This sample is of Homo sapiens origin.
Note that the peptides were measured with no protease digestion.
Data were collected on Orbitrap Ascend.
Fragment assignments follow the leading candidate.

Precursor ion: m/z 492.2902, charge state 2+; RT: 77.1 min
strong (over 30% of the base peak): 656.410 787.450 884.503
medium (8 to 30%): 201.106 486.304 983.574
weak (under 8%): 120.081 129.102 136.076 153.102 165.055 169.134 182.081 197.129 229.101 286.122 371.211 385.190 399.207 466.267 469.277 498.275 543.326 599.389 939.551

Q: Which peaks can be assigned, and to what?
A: 169.134: a2, 197.129: b2, 201.106: internal PM-28, 229.101: internal PM, 286.122: internal PMG, 385.190: b4, 399.207: internal PMGI, 469.277: y4-17, 486.304: y4, 498.275: b5, 599.389: y5, 656.410: y6, 787.450: y7, 884.503: y8, 983.574: prec

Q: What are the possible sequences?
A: VPMGIPRTL
Certainty: near certain

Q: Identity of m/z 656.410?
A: At m/z 656.410: y6, corresponding to the last 6 residues (GIPRTL), charge 1+.

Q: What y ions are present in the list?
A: y4, y5, y6, y7 and y8.

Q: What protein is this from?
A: Cytochrome P450 2S1 (CYP2S1, Q96SQ9), residues 367 to 375.